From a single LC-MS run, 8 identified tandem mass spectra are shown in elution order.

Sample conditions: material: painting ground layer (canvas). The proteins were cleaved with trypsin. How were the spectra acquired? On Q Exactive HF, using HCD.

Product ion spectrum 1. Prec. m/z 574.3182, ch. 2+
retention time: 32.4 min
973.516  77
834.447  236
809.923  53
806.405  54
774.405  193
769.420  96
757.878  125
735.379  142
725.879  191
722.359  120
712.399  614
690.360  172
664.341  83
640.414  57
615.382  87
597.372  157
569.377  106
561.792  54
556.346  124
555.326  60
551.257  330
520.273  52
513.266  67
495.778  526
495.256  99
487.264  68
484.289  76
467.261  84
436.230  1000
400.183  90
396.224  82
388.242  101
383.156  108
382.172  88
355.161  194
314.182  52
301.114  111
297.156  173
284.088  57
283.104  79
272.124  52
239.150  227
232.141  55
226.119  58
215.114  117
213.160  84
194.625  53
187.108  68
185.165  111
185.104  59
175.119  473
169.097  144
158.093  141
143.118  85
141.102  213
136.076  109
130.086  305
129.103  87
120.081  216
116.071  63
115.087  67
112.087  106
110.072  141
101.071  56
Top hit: RLVN[Deamidated]IDNFR (probable, 90%)
Peak assignments: 112.09 -> imm. R-NH3 | 120.08 -> imm. F | 158.09 -> y1-NH3 | 175.12 -> y1 | 436.23 -> y3 | 467.26 -> b4-NH3 | 484.29 -> b4 | 551.26 -> y4 | 569.38 -> a5 | 597.37 -> b5 | 664.34 -> y5 | 712.40 -> b6 | 973.52 -> b8

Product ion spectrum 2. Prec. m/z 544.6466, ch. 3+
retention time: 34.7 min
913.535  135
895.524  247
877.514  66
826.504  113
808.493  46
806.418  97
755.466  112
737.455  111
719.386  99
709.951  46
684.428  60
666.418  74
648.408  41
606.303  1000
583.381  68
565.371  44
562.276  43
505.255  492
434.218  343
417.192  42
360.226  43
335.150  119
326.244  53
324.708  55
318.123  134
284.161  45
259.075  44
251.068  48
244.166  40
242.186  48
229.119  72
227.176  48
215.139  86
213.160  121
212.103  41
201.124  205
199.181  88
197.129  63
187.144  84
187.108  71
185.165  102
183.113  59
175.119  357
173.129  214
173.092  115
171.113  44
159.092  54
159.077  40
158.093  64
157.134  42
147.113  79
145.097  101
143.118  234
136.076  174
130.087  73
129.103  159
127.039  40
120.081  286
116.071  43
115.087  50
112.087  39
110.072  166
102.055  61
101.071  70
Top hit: EVVK[Methyl]LTAASITAVC[Carbamidomethyl]R (probable, 85%); something else (outside chance, 15%)
Peak assignments: 102.06 -> a1 | 112.09 -> imm. R-NH3 | 143.12 -> internal-AV-CO | 145.10 -> internal-TA-CO | 158.09 -> y1-NH3 | 159.08 -> internal-AS | 171.11 -> internal-AV | 173.09 -> internal-TA | 175.12 -> y1 | 187.14 -> internal-LT-CO | 197.13 -> internal-LT-H2O | 201.12 -> a2 | 215.14 -> internal-LT | 229.12 -> b2 | 242.19 -> internal-VK[Methyl] | 318.12 -> y2-NH3 | 335.15 -> y2 | 417.19 -> y3-NH3 | 434.22 -> y3 | 505.26 -> y4 | 565.37 -> b5-H2O | 583.38 -> b5 | 606.30 -> y5 | 666.42 -> b6-H2O | 684.43 -> b6 | 719.39 -> y6 | 737.46 -> b7-H2O | 755.47 -> b7 | 806.42 -> y7 | 808.49 -> b8-H2O | 826.50 -> b8 | 895.52 -> b9-H2O | 913.54 -> b9

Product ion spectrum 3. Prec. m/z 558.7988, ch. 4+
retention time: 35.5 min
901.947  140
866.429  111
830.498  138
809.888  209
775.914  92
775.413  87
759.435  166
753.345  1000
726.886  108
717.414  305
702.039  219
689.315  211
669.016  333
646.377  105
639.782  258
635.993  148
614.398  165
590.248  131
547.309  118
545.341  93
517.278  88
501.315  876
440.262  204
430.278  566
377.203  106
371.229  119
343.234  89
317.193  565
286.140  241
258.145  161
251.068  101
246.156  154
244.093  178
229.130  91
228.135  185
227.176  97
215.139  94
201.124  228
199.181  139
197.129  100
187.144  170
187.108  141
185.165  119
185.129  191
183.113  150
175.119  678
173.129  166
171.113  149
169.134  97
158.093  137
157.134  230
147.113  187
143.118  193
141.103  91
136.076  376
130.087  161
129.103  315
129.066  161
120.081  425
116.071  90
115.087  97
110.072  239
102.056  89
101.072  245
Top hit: LERECRGAVVSCSDILALAAR (probable, 90%)
Peak assignments: 102.06 -> imm. E | 158.09 -> y1-NH3 | 175.12 -> y1 | 215.14 -> a2 | 228.14 -> internal-GAV | 229.13 -> y2-NH3 | 246.16 -> y2 | 317.19 -> y3 | 430.28 -> y4 | 501.32 -> y5 | 614.40 -> y6 | 753.35 -> b14++ | 809.89 -> b15++ | 866.43 -> b16++ | 901.95 -> b17++

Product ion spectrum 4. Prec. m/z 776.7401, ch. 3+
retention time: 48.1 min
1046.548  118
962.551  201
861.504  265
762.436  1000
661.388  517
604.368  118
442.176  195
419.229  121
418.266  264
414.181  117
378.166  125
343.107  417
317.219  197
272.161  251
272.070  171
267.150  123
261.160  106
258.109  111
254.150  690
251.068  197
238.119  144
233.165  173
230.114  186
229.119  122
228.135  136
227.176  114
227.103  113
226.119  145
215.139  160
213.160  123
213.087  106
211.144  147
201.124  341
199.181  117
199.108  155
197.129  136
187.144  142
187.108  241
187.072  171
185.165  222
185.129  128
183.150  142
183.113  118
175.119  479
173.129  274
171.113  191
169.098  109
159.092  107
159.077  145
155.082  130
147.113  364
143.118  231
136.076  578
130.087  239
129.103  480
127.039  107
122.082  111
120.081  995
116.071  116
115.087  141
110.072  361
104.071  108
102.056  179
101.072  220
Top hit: GTIFFTQEGEGPTTVTGSVTGLK via the M+1 peak (secure, 99%)
Peak assignments: 101.07 -> imm. Q | 102.06 -> imm. E | 120.08 -> imm. F | 129.10 -> y1-H2O | 130.09 -> y1-NH3 | 147.11 -> y1 | 159.08 -> b2 | 201.12 -> y4-NH3++ | 254.15 -> b3-H2O | 272.16 -> b3 | 317.22 -> y3 | 418.27 -> y4 | 419.23 -> b4 | 604.37 -> y6 | 661.39 -> y7 | 762.44 -> y8 | 861.50 -> y9 | 962.55 -> y10

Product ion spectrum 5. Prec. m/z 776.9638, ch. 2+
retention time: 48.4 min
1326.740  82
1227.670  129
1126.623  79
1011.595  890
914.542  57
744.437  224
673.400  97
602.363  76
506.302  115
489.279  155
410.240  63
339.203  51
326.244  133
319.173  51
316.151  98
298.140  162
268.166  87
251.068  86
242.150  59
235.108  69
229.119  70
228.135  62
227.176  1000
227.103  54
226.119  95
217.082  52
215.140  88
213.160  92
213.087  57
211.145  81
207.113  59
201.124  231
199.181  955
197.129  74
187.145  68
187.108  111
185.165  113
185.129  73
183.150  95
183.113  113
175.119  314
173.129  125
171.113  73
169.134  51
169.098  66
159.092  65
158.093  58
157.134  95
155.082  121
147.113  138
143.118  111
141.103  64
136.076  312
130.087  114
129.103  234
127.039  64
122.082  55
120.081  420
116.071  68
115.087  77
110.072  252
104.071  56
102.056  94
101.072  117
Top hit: LIVTDPGIAAIGLSGR (secure, 99%)
Peak assignments: 143.12 -> internal-GI-CO | 155.08 -> internal-PG | 157.13 -> internal-IA-CO | 158.09 -> y1-NH3 | 171.11 -> internal-GI | 173.13 -> internal-VT-CO | 175.12 -> y1 | 183.11 -> internal-VT-H2O | 185.13 -> internal-IA | 185.17 -> internal-IV-CO | 199.18 -> a2 | 201.12 -> internal-VT | 213.09 -> internal-DP | 213.16 -> internal-IV | 217.08 -> internal-TD | 227.18 -> b2 | 242.15 -> internal-GIA | 268.17 -> internal-PGI | 298.14 -> internal-VTD-H2O | 316.15 -> internal-VTD | 319.17 -> y3 | 326.24 -> b3 | 339.20 -> internal-PGIA | 410.24 -> internal-PGIAA | 489.28 -> y5 | 506.30 -> y11++ | 602.36 -> y6 | 673.40 -> y7 | 744.44 -> y8 | 914.54 -> y10 | 1011.60 -> y11 | 1126.62 -> y12 | 1227.67 -> y13 | 1326.74 -> y14

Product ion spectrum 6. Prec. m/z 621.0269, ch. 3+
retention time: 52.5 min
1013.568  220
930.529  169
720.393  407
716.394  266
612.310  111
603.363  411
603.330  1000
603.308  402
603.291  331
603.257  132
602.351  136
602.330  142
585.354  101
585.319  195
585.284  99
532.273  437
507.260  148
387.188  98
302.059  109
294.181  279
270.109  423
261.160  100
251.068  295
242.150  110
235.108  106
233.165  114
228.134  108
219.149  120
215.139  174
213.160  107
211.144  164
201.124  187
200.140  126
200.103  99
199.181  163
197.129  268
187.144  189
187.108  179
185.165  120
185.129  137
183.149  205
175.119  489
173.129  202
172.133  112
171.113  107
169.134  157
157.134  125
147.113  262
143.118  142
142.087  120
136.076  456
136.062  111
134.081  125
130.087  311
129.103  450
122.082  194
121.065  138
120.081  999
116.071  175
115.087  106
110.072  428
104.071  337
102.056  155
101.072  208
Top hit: VPPPETVPLTLLAGAQEK via the M+1 peak (probable, 90%)
Peak assignments: 101.07 -> imm. Q | 102.06 -> imm. E | 129.10 -> y1-H2O | 130.09 -> y1-NH3 | 147.11 -> y1 | 169.13 -> a2 | 197.13 -> b2 | 200.10 -> internal-AGA | 242.15 -> internal-LAG | 294.18 -> b3 | 387.19 -> y3-NH3 | 532.27 -> y5 | 603.31 -> y6 | 716.39 -> y7 | 720.39 -> b7 | 930.53 -> b9 | 1013.57 -> b10-H2O

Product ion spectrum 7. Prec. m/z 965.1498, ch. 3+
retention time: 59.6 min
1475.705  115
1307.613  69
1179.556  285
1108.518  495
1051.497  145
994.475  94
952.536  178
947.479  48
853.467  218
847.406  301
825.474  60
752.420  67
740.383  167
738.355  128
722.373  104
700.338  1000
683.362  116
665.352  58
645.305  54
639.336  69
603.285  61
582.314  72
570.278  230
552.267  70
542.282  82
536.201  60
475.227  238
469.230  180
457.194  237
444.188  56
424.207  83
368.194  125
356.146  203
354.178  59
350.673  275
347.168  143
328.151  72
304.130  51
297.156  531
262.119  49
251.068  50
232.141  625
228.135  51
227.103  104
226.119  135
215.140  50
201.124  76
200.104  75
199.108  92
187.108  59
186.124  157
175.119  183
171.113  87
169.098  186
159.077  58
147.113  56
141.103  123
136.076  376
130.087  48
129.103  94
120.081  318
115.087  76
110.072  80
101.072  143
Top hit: TPEEILGIVYGTGSPAQAGGFFPQGADGR via the M+1 peak (secure, 99%)
Peak assignments: 101.07 -> imm. Q | 120.08 -> imm. F | 136.08 -> imm. Y | 141.10 -> internal-PA-CO | 159.08 -> internal-GT | 169.10 -> internal-PA | 171.11 -> a2 | 175.12 -> y1 | 199.11 -> b2 | 200.10 -> internal-AQ | 226.12 -> internal-PQ | 227.10 -> internal-PE | 232.14 -> y2 | 262.12 -> internal-GGF | 297.16 -> internal-PAQ | 328.15 -> b3 | 347.17 -> y3 | 350.67 -> y7++ | 354.18 -> internal-PQGA | 356.15 -> internal-PEE | 368.19 -> internal-PAQA | 424.21 -> y8++ | 457.19 -> b4 | 469.23 -> internal-PEEI | 475.23 -> y5 | 542.28 -> a5 | 552.27 -> b5-H2O | 570.28 -> b5 | 582.31 -> internal-PEEIL | 603.29 -> y6 | 639.34 -> internal-PEEILG | 645.31 -> y13-H2O++ | 665.35 -> b6-H2O | 683.36 -> b6 | 700.34 -> y7 | 722.37 -> b7-H2O | 738.36 -> y15++ | 740.38 -> b7 | 825.47 -> a8 | 847.41 -> y8 | 853.47 -> b8 | 952.54 -> b9 | 994.48 -> y9 | 1051.50 -> y10 | 1108.52 -> y11 | 1179.56 -> y12 | 1307.61 -> y13 | 1475.71 -> y15

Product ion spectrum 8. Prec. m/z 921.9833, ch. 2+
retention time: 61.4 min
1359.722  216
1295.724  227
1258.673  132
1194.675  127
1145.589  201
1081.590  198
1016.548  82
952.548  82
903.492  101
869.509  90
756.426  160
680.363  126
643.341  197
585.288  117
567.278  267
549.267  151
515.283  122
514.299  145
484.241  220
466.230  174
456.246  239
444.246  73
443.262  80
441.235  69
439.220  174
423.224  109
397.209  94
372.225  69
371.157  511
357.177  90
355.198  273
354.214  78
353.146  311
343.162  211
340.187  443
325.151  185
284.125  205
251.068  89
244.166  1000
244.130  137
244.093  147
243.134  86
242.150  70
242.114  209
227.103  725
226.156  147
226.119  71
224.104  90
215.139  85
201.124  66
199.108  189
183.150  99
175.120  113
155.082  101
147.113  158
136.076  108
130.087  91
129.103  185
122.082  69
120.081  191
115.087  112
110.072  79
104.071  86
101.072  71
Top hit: SGPELTIEM[Oxidation]ILQ[Deamidated]AAQPK (probable, 95%)
Peak assignments: 101.07 -> imm. Q | 129.10 -> y1-H2O | 130.09 -> y1-NH3 | 147.11 -> y1 | 155.08 -> internal-GP | 199.11 -> internal-PE-CO | 215.14 -> internal-LT | 224.10 -> b3-H2O | 226.12 -> internal-QP | 226.16 -> y2-H2O | 227.10 -> internal-PE | 242.11 -> b3 | 243.13 -> internal-EL | 244.17 -> y2 | 284.13 -> internal-GPE | 340.19 -> internal-PEL | 343.16 -> a4 | 353.15 -> b4-H2O | 354.21 -> y3-H2O | 355.20 -> y3-NH3 | 371.16 -> b4 | 372.23 -> y3 | 397.21 -> internal-GPEL | 441.24 -> internal-PELT | 443.26 -> y4 | 456.25 -> a5 | 466.23 -> b5-H2O | 484.24 -> b5 | 514.30 -> y5 | 567.28 -> b6-H2O | 585.29 -> b6 | 643.34 -> y6 | 680.36 -> y12++ | 756.43 -> y7 | 869.51 -> y8 | 952.55 -> y9-CH4SO | 1016.55 -> y9 | 1081.59 -> y10-CH4SO | 1145.59 -> y10 | 1194.68 -> y11-CH4SO | 1258.67 -> y11 | 1295.72 -> y12-CH4SO | 1359.72 -> y12